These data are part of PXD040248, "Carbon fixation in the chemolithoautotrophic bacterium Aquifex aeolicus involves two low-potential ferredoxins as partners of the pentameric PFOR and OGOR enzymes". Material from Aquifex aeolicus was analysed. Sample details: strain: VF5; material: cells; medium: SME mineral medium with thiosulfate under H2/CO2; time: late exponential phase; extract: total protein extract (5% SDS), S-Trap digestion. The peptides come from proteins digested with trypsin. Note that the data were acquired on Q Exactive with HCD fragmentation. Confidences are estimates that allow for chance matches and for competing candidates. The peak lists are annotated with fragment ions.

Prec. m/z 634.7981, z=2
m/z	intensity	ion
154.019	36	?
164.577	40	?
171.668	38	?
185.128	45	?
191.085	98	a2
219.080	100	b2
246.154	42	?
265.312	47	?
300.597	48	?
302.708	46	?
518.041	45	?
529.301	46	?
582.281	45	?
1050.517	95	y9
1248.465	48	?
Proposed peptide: M[Oxidation]ATAQTMEELK
Probability correct: 0.60
Not ruled out: something unlisted, probability 0.40
Observed mass: 1267.582 Da